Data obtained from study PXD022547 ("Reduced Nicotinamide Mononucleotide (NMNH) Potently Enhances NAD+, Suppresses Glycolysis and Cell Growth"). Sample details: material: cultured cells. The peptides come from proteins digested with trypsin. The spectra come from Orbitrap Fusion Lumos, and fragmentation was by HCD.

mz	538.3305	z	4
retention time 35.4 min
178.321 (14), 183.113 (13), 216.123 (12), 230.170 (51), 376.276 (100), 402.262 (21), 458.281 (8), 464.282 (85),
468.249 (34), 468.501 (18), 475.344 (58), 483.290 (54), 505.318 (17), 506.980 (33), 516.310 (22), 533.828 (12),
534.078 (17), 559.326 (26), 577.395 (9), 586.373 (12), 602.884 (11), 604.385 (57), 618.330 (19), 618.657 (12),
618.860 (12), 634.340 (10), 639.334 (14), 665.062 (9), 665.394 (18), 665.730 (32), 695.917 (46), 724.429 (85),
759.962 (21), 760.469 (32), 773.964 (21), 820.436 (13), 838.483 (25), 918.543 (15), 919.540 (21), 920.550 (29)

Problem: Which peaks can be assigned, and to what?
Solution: 376.276 [y1+], 464.282 [b6+++], 724.429 [b7++], 475.344 [y2+], 604.385 [y3+], 483.290 [b7+++], 230.170 [cleaved tag], 695.917 [b6++], 760.469 [y5+], 559.326 [b9+++], 838.483 [b9++], 516.310 [b8+++], 402.262 [b4+++], 773.964 [b8++], 534.078 [precursor-NH3++++], 533.828 [precursor-H2O++++], 586.373 [y3-H2O+], 602.884 [b4++]

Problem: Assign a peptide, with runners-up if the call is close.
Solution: (tmt)-K(tmt)K(tmt)MEADGVEVK(tmt) [secure]

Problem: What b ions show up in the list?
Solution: b4, b6, b7, b8 and b9.

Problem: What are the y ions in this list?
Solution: y1, y2, y3 and y5.